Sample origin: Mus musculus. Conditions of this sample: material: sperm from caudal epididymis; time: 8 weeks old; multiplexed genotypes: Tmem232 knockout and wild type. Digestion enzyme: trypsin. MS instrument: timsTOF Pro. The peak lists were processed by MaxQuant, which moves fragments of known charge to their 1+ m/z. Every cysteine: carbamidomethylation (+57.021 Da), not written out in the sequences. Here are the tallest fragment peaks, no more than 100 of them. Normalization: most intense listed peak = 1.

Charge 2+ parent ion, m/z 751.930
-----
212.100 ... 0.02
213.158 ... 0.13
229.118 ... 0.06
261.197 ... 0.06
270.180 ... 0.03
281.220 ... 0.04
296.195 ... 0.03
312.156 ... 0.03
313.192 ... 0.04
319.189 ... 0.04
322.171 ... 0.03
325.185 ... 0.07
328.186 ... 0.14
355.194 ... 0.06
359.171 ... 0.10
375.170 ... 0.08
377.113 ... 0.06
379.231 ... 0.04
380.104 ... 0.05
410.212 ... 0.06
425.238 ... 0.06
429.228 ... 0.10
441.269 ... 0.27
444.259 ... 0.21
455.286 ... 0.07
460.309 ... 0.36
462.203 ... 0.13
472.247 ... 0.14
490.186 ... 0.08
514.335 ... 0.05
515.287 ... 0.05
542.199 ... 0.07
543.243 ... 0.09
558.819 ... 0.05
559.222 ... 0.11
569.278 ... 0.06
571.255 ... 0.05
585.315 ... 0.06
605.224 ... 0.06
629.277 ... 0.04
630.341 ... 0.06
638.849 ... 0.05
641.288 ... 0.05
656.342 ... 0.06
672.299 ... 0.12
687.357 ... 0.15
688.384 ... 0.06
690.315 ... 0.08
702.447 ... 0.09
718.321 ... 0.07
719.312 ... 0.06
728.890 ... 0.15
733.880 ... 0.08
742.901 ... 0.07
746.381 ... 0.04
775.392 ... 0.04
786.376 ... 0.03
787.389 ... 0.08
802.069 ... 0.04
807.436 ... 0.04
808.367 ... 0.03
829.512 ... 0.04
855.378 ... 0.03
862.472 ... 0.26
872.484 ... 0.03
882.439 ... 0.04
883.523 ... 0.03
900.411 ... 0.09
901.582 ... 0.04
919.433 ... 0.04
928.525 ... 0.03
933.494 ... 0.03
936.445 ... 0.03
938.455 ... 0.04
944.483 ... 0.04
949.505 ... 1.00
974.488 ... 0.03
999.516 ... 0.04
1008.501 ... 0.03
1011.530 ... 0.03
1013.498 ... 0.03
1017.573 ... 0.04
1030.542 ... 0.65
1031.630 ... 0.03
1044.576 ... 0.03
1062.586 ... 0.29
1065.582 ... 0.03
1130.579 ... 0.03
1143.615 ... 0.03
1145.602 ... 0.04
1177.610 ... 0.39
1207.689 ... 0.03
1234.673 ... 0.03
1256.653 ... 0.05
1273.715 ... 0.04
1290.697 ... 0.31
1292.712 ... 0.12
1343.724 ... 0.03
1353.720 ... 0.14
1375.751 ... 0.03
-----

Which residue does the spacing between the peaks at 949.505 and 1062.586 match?
The observed gap, 113.081, agrees with the residue mass of leucine or isoleucine (L/I), 113.084.

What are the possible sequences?
LVLDLSCEISLIK (confidence 0.99)

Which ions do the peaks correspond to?
mz,ion
213.16,b2
328.19,int VLD
377.11,int SCE
441.27,b4
460.31,y4
702.45,y6
862.47,y7
949.51,y8
1044.58,y9-H2O
1062.59,y9
1130.58,b10
1177.61,y10
1290.70,y11